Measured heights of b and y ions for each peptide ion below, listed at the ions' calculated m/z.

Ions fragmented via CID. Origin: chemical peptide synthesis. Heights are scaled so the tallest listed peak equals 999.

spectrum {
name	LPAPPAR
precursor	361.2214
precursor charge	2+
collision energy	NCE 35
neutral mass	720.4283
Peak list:
175.119	50 (y1)
211.144	180 (b2)
220.634	110 (y4(2+))
256.153	100 (y5(2+))
282.181	170 (b3)
304.679	999 (y6(2+))
343.209	170 (y3)
440.262	440 (y4)
511.299	470 (y5)
608.352	80 (y6)
}

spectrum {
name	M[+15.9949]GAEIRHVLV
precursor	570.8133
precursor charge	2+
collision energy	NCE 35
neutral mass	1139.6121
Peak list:
205.064	50 (b2)
231.170	60 (y2)
276.101	30 (b3)
312.203	10 (y5(2+))
330.239	20 (y3)
368.745	20 (y6(2+))
405.144	50 (b4)
406.198	240 (b7(2+))
455.732	999 (b8(2+))
467.298	40 (y4)
468.785	30 (y8(2+))
497.296	20 (y9(2+))
512.274	859 (b9(2+))
518.228	30 (b5)
623.399	70 (y5)
674.329	40 (b6)
736.483	80 (y6)
811.388	160 (b7)
865.525	60 (y7)
910.456	140 (b8)
936.562	30 (y8)
1023.540	10 (b9)
}

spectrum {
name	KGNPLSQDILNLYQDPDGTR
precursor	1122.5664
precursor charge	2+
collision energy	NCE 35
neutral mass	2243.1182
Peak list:
333.188	230 (y3)
510.303	40 (b5)
545.268	999 (y5)
597.336	30 (b6)
646.318	20 (y11(2+))
660.295	80 (y6)
725.394	40 (b7)
788.353	120 (y7)
840.421	270 (b8)
850.436	20 (b15(2+))
867.918	30 (y15(2+))
951.417	300 (y8)
953.505	70 (b9)
956.476	10 (b17(2+))
972.987	50 (y17(2+))
1030.008	40 (y18(2+))
1035.510	20 (b19(2+))
1058.519	390 (y19(2+))
1064.501	200 (y9)
1066.589	150 (b10)
1178.544	330 (y10)
1180.632	60 (b11)
1291.628	230 (y11)
1293.716	140 (b12)
1404.712	280 (y12)
1456.779	80 (b13)
1519.739	130 (y13)
1584.838	80 (b14)
1647.797	70 (y14)
1699.865	979 (b15)
1734.829	140 (y15)
1847.913	10 (y16)
1911.945	240 (b17)
1944.966	60 (y17)
}

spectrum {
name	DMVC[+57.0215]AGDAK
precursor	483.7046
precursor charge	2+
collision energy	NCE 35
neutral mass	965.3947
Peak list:
218.150	70 (y2)
247.075	539 (b2)
311.137	10 (y6(2+))
333.177	40 (y3)
346.143	320 (b3)
360.671	290 (y7(2+))
390.198	140 (y4)
426.191	30 (y8(2+))
461.235	180 (y5)
506.174	70 (b4)
577.211	70 (b5)
621.266	999 (y6)
634.232	30 (b6)
720.334	909 (y7)
749.259	70 (b7)
820.296	20 (b8)
}

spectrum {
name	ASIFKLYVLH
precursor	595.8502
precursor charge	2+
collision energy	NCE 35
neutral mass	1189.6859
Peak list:
269.161	130 (y2)
272.160	40 (b3)
368.229	100 (y3)
386.739	70 (y6(2+))
412.239	30 (b7(2+))
419.229	30 (b4)
460.274	60 (y7(2+))
461.773	40 (b8(2+))
516.816	20 (y8(2+))
518.315	60 (b9(2+))
531.293	270 (y4)
547.324	100 (b5)
560.332	40 (y9(2+))
644.377	300 (y5)
660.408	160 (b6)
772.472	260 (y6)
823.471	290 (b7)
919.540	130 (y7)
922.540	400 (b8)
1035.624	999 (b9)
}

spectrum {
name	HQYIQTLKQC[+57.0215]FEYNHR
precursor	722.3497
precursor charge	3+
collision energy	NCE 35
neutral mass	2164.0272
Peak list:
266.125	80 (b2)
312.178	20 (y2)
426.221	50 (y3)
429.188	80 (b3)
442.735	30 (b7(2+))
513.217	20 (y7(2+))
542.272	60 (b4)
570.812	50 (b9(2+))
577.246	40 (y8(2+))
589.284	140 (y4)
641.293	130 (y9(2+))
650.827	30 (b10(2+))
670.331	150 (b5)
697.835	30 (y10(2+))
748.359	70 (y11(2+))
771.378	40 (b6)
788.882	20 (b12(2+))
812.388	90 (y12(2+))
865.395	120 (y6)
868.930	220 (y13(2+))
870.414	50 (b13(2+))
884.462	150 (b7)
927.436	20 (b14(2+))
950.462	999 (y14(2+))
995.965	80 (b15(2+))
1012.557	50 (b8)
1014.491	450 (y15(2+))
1025.426	170 (y7)
1153.484	150 (y8)
1281.579	40 (y9)
}

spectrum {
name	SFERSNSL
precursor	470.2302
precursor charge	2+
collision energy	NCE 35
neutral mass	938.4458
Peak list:
219.134	266 (y2)
235.108	433 (b2)
364.150	100 (b3)
404.683	500 (b7(2+))
420.209	67 (y4)
426.714	100 (y7(2+))
520.251	133 (b4)
576.310	200 (y5)
607.283	100 (b5)
705.353	999 (y6)
721.326	400 (b6)
808.358	466 (b7)
}

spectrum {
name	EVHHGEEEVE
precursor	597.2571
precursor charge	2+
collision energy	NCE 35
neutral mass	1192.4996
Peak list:
247.129	50 (y2)
409.675	10 (b7(2+))
474.196	290 (b8(2+))
483.202	20 (y8(2+))
503.236	20 (b4)
505.214	30 (y4)
523.731	999 (b9(2+))
532.736	50 (y9(2+))
560.258	20 (b5)
689.300	20 (b6)
691.278	10 (y6)
818.343	30 (b7)
828.337	20 (y7)
947.385	150 (b8)
965.396	10 (y8)
1046.454	80 (b9)
}

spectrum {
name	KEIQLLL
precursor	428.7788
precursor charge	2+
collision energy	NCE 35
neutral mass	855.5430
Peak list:
132.102	190 (y1)
245.186	140 (y2)
306.689	20 (b5(2+))
358.270	80 (y3)
363.231	739 (b6(2+))
371.229	70 (b3)
486.329	60 (y4)
499.287	100 (b4)
599.413	20 (y5)
612.372	330 (b5)
725.456	999 (b6)
}

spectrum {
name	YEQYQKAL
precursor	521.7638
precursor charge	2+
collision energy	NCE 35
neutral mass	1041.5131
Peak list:
203.139	100 (y2)
293.113	350 (b2)
331.234	190 (y3)
375.711	80 (y6(2+))
420.698	160 (b6(2+))
421.172	220 (b3)
456.217	999 (b7(2+))
459.293	120 (y4)
584.235	80 (b4)
622.356	310 (y5)
712.294	200 (b5)
750.414	519 (y6)
840.389	190 (b6)
879.457	40 (y7)
911.426	380 (b7)
}

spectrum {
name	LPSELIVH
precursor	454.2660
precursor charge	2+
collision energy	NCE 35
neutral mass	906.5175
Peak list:
156.077	60 (y1)
211.144	100 (b2)
255.145	30 (y2)
298.176	20 (b3)
349.198	20 (y6(2+))
368.229	20 (y3)
397.724	999 (y7(2+))
427.219	30 (b4)
481.313	60 (y4)
540.303	30 (b5)
610.356	30 (y5)
653.387	20 (b6)
697.388	260 (y6)
752.455	60 (b7)
794.441	100 (y7)
}